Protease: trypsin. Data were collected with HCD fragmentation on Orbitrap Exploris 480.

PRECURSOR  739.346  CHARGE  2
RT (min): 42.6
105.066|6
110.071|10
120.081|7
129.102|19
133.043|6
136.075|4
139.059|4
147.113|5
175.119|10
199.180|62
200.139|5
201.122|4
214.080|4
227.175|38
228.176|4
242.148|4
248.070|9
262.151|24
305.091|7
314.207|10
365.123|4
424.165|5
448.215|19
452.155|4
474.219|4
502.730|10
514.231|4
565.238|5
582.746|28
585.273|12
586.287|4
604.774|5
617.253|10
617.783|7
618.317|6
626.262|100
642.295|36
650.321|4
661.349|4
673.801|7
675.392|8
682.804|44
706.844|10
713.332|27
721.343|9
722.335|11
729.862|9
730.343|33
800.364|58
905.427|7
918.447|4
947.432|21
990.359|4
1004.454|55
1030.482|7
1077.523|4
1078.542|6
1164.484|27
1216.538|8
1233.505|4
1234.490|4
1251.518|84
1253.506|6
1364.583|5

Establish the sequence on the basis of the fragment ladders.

The precursor's neutral mass is 1476.677 Da, given m/z 739.346 and charge 2+.

y series, reading in from the C-terminus, initial value water plus a proton (19.018):
y1 175.119: +156.101 = R
y2 262.151: +87.032 = S
y ion 448.215: +186.064 = a gap (could be W, or A + D, or E + G, in either order)
y ion 585.273: +137.058 = H
y ion 642.295: +57.022 = G
y ion 713.332: +71.037 = A
y ion 800.364: +87.032 = S
y ion 947.432: +147.068 = F
y ion 1004.454: +57.022 = G
y ion 1164.484: +160.030 = C(+57.02)
y ion 1251.518: +87.034 = S
Spacing between the final y ion and MH+: 226.17 = a mass that would fit L/I + L/I

The b-ion series, read from the N-terminus, with a start of 1.007 (one proton):
b2 227.175: +226.168 = a mass that would fit L/I + L/I
b3 314.207: +87.032 = S
b ion 1030.482: +716.275 = a gap, not read here
b ion 1216.538: +186.056 = a gap (could be A + D, or E + G, in either order)
What is left from the last b ion to MH+ less water: 243.14 = a gap (could be D + K, or R + S, in either order)

These steps get as far as [226.168]SC[Carbamidomethyl]GFSAGH[186.056]SR, leaving the gaps open.

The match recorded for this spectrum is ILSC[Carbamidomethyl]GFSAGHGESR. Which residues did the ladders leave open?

IL accounts for the 226.168 gap (calc. 226.168).
GE accounts for the 186.056 gap (calc. 186.064).
Total: 1476.678 Da calculated, 1476.677 Da from the precursor.

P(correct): 0.99
Matched peaks: 175.119 (y1+) | 262.151 (y2+) | 448.215 (y4+) | 585.273 (y5+) | 642.295 (y6+) | 713.332 (y7+) | 800.364 (y8+) | 947.432 (y9+) | 474.219 (y9++) | 1004.454 (y10+) | 502.730 (y10++) | 1164.484 (y11+) | 582.746 (y11++) | 1251.518 (y12+) | 626.262 (y12++) | 682.804 (y13++) | 227.175 (b2+) | 314.207 (b3+) | 1030.482 (b10+) | 1216.538 (b12+) | 1233.505 (y12-H2O+) | 1234.490 (y12-NH3+) | 617.253 (y12-H2O++) | 673.801 (y13-H2O++) | 199.180 (a2+) | 730.343 (parent-H2O++) | 201.122 (internal LS) | 248.070 (internal SC[Carbamidomethyl]) | 305.091 (internal SC[Carbamidomethyl]G) | 110.071 (Imm-H) | 120.081 (Imm-F) | 133.043 (Imm-C(cam)) | 228.176 (b2+ isotope)